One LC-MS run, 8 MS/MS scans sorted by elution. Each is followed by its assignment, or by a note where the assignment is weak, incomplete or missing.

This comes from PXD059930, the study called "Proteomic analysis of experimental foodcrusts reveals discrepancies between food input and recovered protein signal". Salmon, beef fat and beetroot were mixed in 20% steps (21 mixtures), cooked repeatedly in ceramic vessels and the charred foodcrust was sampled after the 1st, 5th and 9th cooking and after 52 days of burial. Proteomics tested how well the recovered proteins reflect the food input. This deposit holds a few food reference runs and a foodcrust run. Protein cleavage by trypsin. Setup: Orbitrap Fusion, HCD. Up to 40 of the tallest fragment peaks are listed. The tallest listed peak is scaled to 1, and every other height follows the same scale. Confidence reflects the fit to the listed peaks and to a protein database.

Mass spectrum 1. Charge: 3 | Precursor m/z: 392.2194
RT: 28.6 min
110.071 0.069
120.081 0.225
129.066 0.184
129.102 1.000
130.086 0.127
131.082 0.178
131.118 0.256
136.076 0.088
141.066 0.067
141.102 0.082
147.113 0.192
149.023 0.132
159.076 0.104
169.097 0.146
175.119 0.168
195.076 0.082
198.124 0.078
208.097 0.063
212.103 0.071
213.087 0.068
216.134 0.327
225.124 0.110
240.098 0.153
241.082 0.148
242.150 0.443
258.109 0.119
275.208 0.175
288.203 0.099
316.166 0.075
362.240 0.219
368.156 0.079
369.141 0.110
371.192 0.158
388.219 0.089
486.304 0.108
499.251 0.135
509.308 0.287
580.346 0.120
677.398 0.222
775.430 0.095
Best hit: SALQTEKEIR
Estimated confidence: 0.75
Peak annotations:
a(2)	131.082
b(2)-H2O	141.066
b(2)	159.076
y(1)	175.119
y(2)	288.203
b(7)-NH3(2+)	371.192
y(6)(2+)	388.219
y(6)	775.430

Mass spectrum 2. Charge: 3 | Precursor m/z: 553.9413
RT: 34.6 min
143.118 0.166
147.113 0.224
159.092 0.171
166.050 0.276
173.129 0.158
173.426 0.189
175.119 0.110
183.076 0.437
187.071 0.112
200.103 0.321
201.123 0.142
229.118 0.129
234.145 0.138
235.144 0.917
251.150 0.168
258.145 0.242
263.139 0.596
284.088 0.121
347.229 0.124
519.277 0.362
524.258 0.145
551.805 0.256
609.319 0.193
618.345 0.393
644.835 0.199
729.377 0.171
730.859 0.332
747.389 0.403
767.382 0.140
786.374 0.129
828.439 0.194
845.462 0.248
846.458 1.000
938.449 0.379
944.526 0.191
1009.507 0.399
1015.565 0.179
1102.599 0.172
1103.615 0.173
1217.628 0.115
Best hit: none found

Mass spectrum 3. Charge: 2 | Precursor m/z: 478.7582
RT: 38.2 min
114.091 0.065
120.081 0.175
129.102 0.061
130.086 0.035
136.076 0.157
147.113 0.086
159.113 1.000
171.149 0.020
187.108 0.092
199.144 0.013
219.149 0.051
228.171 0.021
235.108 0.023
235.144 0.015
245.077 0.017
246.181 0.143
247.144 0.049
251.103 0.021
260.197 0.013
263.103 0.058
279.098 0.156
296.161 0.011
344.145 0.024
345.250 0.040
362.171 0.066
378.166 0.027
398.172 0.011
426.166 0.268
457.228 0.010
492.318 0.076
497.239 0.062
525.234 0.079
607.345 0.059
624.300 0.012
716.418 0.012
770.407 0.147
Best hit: SVYDFVVK
Estimated confidence: 0.98
Peak annotations:
imm(F)	120.081
y(1)-H2O	129.102
y(1)-NH3	130.086
imm(Y)	136.076
y(1)	147.113
a(2)	159.113
int. VV-CO	171.149
b(2)	187.108
int. VV	199.144
int. FV-CO	219.149
y(2)-H2O	228.171
int. DF-CO	235.108
y(2)	246.181
int. FV	247.144
int. YD-CO	251.103
int. DF	263.103
int. YD	279.098
y(3)	345.250
int. DFV	362.171
int. VYD	378.166
int. YDF	426.166
y(4)	492.318
int. VYDF	525.234
y(5)	607.345
y(6)	770.407

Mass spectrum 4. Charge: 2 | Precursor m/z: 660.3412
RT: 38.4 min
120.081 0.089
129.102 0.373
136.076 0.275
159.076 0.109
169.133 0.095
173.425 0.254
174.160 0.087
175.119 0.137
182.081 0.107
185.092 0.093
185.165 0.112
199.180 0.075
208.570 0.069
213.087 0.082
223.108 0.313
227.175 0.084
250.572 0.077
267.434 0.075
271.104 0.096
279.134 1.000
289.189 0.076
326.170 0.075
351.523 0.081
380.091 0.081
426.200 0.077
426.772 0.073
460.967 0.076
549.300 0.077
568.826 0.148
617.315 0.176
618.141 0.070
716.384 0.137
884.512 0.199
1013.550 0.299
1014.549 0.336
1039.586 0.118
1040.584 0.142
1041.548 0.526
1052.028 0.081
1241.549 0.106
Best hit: no confident match

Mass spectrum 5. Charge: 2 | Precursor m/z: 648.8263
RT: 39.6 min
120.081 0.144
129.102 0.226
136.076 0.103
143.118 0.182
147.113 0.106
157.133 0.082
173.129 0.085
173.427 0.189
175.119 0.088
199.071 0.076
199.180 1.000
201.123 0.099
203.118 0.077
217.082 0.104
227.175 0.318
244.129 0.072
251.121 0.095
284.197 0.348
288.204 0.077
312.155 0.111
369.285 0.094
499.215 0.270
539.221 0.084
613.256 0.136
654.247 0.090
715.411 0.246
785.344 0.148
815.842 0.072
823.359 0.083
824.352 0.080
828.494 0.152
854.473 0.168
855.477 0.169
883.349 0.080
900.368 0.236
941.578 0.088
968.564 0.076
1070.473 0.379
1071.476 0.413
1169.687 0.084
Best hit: LLGIDATNHDDL
Estimated confidence: 0.90
Peak annotations:
a(2)	199.180
b(2)	227.175
b(3)	284.197
y(4)	499.215
y(5)	613.256
y(7)	785.344
y(8)-NH3	883.349
y(8)	900.368
y(10)	1070.473
y(10) 13C	1071.476

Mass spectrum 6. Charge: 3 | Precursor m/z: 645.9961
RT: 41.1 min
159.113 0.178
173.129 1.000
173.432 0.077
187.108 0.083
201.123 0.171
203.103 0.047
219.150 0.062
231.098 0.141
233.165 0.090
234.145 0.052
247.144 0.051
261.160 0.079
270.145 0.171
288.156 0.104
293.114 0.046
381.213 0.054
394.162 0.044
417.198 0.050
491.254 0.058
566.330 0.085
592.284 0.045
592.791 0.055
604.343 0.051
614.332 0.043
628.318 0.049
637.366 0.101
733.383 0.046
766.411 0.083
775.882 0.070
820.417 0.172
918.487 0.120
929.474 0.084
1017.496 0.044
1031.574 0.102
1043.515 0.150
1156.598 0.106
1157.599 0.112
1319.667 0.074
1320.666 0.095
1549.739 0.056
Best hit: SISVTEYLNYEAGKFSK
Estimated confidence: 0.99
Peak annotations:
int. SV-CO	159.113
a(2)	173.129
int. SV	187.108
b(2)	201.123
int. TE-CO	203.103
int. TE	231.098
y(2)	234.145
b(3)-H2O	270.145
b(3)	288.156
int. EY	293.114
y(3)	381.213
int. TEY	394.162
int. SVTE	417.198
y(5)	566.330
y(6)	637.366
y(7)	766.411
y(8)	929.474
y(9)	1043.515
y(10)	1156.598
y(10) 13C	1157.599
y(11)	1319.667
y(11) 13C	1320.666
y(13)	1549.739

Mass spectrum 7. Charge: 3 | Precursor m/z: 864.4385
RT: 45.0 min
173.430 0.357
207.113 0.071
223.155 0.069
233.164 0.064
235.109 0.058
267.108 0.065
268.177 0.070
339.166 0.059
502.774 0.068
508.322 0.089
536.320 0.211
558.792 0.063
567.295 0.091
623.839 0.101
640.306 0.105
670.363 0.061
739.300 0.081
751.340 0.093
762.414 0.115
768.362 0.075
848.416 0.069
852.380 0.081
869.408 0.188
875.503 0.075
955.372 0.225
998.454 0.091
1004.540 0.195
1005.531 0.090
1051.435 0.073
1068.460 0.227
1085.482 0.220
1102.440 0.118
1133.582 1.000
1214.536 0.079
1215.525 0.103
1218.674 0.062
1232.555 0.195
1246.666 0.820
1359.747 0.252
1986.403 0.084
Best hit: not identified

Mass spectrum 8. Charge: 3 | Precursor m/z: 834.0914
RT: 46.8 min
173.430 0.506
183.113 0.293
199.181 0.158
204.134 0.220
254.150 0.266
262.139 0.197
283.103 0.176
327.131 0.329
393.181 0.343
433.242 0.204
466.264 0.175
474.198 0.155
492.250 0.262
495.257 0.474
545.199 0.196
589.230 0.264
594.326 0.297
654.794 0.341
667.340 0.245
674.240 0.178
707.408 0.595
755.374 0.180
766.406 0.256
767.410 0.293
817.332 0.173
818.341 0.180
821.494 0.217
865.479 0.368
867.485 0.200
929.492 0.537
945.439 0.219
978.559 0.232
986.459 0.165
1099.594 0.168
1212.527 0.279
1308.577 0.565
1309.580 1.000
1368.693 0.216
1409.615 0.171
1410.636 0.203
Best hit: unidentified